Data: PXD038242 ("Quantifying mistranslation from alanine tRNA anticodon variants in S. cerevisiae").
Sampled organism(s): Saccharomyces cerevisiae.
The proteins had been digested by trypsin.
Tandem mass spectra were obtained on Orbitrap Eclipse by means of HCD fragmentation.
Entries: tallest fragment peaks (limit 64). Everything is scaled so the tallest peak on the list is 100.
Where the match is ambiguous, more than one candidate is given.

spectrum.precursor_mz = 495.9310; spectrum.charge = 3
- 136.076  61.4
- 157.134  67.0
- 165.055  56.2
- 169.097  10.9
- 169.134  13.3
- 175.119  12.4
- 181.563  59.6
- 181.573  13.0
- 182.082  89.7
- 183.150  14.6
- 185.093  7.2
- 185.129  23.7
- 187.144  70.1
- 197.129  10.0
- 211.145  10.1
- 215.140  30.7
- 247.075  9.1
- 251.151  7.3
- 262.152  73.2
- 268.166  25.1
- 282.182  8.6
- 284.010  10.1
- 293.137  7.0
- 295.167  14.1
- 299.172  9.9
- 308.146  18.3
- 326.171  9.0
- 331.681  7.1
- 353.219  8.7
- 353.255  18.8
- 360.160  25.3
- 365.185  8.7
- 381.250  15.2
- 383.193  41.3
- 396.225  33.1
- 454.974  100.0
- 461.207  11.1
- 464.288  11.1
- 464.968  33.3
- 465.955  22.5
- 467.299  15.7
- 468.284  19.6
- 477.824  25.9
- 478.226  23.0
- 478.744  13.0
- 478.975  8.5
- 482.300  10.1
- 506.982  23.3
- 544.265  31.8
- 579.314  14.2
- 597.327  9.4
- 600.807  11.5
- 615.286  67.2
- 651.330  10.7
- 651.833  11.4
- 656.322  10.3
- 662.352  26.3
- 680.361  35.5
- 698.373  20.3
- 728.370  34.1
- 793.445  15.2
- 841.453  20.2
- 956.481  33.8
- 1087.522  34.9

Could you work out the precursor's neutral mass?
It is 1484.771 Da, since (m/z − 1.00728) × 3 gives that value.

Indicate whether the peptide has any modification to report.
No, none.

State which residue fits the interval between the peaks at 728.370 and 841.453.
The spacing of 113.083 matches leucine or isoleucine (L/I), whose residue mass is 113.084.

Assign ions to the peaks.
175.12 → y_1
262.15 → y_2
478.23 → y_4
615.29 → y_5
308.15 → y_5^2
728.37 → y_6
841.45 → y_7
956.48 → y_8
478.74 → y_8^2
1087.52 → y_9
544.27 → y_9^2
600.81 → y_10^2
651.33 → y_11^2
185.13 → b_2
268.17 → b_3-H2O
381.25 → b_4-H2O
157.13 → a_2
360.16 → int. LMD
461.21 → int. TLMD
651.83 → y_11^2 13C

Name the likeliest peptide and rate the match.
ALTLMDLIHTDSR, probability 0.99

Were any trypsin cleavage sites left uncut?
No missed sites.

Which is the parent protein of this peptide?
Serine/threonine-protein kinase PSK1 (PSK1, P31374), residues 494 to 506.

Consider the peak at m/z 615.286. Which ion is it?
That's y_5 at m/z 615.286, in other words the last 5 residues (HTDSR), charge 1+.

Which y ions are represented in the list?
y1, y2, y4, y5, y6, y7, y8, y9, y10 and y11.